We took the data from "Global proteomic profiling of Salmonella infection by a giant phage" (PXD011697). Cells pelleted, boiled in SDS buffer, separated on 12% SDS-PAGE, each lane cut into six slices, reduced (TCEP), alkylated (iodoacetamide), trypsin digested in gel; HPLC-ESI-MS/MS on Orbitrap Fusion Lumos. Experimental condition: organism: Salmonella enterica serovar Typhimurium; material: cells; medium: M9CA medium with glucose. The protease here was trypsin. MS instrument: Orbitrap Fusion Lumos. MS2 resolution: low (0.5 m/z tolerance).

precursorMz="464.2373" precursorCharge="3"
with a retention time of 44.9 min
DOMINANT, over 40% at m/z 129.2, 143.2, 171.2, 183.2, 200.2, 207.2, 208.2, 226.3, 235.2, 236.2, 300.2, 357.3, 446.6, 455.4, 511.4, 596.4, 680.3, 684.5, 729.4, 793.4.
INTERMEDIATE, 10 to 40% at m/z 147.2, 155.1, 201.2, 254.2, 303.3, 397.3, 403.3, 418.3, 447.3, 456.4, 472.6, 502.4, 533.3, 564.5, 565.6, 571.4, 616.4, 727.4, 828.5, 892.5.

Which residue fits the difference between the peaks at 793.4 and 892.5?
A gap of 99.1 fits valine (V), residue mass 99.1.

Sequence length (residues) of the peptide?
Residue count: 12.

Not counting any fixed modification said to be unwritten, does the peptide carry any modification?
Yes, it is modified: oxidation on M8.

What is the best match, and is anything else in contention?
AQGIEVLM[Oxidation]DDRK (very strong)

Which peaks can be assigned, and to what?
147.2 -> y1; 183.2 -> b2-NH3; 200.2 -> b2; 303.3 -> y2; 397.3 -> y6^2+; 418.3 -> y3; 446.6 -> y7^2+; 511.4 -> y8^2+; 533.3 -> y4; 596.4 -> y10^2+; 680.3 -> y5; 793.4 -> y6; 892.5 -> y7

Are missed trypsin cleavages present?
1 found, after R11.

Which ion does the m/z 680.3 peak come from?
m/z 680.3 is labelled y5, which refers to the last 5 residues (MDDRK), charge 1+.

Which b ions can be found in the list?
b2.

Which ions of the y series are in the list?
y1, y2, y3, y4, y5, y6, y7, y8 and y10.